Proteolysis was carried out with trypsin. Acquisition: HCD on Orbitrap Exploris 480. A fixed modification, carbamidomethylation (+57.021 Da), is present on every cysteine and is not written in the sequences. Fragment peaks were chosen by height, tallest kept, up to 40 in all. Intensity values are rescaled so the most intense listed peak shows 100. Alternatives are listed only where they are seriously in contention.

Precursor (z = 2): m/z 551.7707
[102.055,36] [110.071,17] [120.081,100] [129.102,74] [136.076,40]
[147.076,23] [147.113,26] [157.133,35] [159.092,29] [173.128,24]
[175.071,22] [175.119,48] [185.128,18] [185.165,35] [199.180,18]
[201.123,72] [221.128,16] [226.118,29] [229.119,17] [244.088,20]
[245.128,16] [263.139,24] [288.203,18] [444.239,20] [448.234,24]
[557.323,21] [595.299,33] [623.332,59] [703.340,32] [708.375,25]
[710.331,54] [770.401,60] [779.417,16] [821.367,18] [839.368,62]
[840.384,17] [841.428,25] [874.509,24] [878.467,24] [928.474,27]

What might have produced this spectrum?
SSSAFGMIFR
Confidence: secure
Other possibilities: none

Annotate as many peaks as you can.
120.081: immonium F | 147.076: a2 | 175.071: b2 | 175.119: y1 | 244.088: b3-18 | 623.332: y5 | 770.401: y6 | 841.428: y7 | 928.474: y8
Looks chimeric with: GDKPFASIEDFCLR, charge 3, m/z 552.27; its peaks: 288.203: y2 | 448.234: y3 | 595.299: y4 | 703.340: b7 | 710.331: y5 | 839.368: y6